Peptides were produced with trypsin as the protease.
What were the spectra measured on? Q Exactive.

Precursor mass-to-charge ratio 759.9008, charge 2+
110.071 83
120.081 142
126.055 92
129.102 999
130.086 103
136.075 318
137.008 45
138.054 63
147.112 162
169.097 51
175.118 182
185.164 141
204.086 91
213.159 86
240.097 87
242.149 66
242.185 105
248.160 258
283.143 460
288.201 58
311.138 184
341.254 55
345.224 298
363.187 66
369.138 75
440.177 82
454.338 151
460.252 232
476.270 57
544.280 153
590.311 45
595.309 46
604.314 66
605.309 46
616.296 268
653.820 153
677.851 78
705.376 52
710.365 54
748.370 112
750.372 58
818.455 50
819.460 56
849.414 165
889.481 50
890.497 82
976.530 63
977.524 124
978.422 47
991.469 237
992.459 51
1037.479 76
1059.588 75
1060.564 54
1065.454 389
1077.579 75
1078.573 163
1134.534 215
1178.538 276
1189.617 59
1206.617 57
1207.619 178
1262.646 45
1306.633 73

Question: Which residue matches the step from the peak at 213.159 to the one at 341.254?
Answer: Gap of 128.095 observed, consistent with residue mass 128.095 for lysine (K).

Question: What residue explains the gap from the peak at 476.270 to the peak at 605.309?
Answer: A residue mass of 129.043, that of glutamate (E), matches the observed gap of 129.039.

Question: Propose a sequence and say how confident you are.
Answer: VLKISEEDELDTK
Conf.: 99%
Could also be: none found

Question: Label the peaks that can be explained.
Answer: y1 = 147.112, y2 = 248.160, y3 = 363.187, y4 = 476.270, y5 = 605.309, y8 = 978.422, y9 = 1065.454, y10 = 1178.538, y11 = 1306.633, y11++ = 653.820, y12++ = 710.365, b2 = 213.159, b3 = 341.254, b4 = 454.338, y1-H2O = 129.102, y1-NH3 = 130.086, a2 = 185.164
Another precursor seems to contribute: YFETSALKEEATK, charge 2, m/z 758.88; its peaks: b2 = 311.138, b3 = 440.177, y6 = 705.376, y7 = 818.455, y9 = 976.530, y10 = 1077.579, y11 = 1206.617